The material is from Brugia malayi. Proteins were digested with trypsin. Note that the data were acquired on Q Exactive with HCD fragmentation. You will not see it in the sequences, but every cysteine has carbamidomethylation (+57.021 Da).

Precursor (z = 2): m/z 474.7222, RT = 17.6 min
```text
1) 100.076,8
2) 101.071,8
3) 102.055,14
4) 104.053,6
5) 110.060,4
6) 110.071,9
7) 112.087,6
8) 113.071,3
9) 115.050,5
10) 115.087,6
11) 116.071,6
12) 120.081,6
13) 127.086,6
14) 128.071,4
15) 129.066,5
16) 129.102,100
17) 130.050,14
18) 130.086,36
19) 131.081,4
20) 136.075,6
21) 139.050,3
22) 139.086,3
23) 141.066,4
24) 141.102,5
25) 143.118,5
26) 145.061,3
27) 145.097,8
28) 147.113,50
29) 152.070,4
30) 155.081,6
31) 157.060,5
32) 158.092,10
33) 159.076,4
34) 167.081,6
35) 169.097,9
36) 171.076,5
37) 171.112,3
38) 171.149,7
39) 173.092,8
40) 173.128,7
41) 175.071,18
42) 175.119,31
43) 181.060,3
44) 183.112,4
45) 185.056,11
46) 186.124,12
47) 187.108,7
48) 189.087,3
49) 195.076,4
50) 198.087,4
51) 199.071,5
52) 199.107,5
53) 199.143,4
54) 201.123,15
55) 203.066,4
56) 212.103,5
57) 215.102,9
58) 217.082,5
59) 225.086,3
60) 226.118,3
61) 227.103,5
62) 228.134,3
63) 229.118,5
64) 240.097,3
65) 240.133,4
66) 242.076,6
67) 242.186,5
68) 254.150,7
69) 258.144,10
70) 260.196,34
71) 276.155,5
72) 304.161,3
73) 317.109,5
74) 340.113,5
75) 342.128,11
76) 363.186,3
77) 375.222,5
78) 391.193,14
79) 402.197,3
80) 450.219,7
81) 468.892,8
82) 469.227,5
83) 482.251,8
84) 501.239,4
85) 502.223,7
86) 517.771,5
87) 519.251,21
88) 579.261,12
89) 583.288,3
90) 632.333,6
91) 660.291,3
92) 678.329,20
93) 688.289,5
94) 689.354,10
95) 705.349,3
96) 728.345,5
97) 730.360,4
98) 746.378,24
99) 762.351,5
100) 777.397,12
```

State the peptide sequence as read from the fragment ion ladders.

At charge 2+, a precursor m/z of 474.7222 gives a neutral mass of 947.430 Da.

y series, reading in from the C-terminus, initial value water plus a proton (19.018):
y1 175.119: +156.101 = R
y2 304.161: +129.042 = E
y3 391.193: +87.032 = S
y4 519.251: +128.058 = Q
y5 632.333: +113.082 = L/I
y6 689.354: +57.021 = G
y7 746.378: +57.024 = G
Last y -> MH+ (whole peptide): 202.06 = possibly A + M, or D + S

b series, read from the N-terminus, starting from a proton (1.007):
b2 203.066: +202.059 = possibly A + M, or D + S
b? 317.109: +114.043 = a mass that would fit N, or G + G

Sequence with mass gaps: {202.059}GGLQSER. L stands for leucine or isoleucine, which have the same mass.

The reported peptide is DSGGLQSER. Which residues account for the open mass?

202.059: DS, 202.059 by calculation
The peptide's calculated mass is 947.431 Da.

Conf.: 99%
Assignments: 175.119 is y1, 304.161 is y2, 391.193 is y3, 519.251 is y4, 632.333 is y5, 689.354 is y6, 746.378 is y7, 203.066 is b2, 317.109 is b4, 158.092 is y1-NH3, 501.239 is y4-H2O, 502.223 is y4-NH3, 185.056 is b2-H2O, 242.076 is b3-H2O, 175.071 is a2, 101.071 is imm. Q, 102.055 is imm. E, 112.087 is imm. R-NH3